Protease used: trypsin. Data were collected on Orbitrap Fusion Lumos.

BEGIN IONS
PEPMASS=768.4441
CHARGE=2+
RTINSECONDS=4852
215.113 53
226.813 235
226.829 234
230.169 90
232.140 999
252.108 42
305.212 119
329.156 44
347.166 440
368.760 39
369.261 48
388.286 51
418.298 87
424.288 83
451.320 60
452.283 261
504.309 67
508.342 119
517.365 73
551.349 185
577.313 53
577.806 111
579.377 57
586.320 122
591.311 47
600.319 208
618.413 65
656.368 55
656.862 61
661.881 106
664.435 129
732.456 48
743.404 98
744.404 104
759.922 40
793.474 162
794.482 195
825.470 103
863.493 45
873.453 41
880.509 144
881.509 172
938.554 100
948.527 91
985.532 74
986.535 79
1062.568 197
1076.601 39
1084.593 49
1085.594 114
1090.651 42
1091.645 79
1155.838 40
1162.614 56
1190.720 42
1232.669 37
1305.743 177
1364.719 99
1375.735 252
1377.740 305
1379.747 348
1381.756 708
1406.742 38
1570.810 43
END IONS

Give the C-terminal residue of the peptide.
R, that is, arginine.

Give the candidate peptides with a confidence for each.
(+304.21)-FVLESPLVN(+0.98)GR [0.99]

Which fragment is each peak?
215.113 is y2-NH3; 232.140 is y2; 305.212 is cleaved tag; 329.156 is y3-H2O; 347.166 is y3; 424.288 is a1; 452.283 is b1; 551.349 is b2; 656.368 is y6; 664.435 is b3; 743.404 is y7; 759.922 is prec-NH3²⁺; 793.474 is b4; 880.509 is b5; 985.532 is y9; 986.535 is y9 13C; 1084.593 is y10; 1090.651 is b7

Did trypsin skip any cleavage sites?
Zero missed sites.

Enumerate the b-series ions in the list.
b1, b2, b3, b4, b5 and b7.

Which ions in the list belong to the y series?
y2, y3, y6, y7, y9 and y10.

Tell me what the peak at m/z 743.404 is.
The peak at m/z 743.404 is assigned to y7, which represents the last 7 residues (SPLVNGR), charge 1+.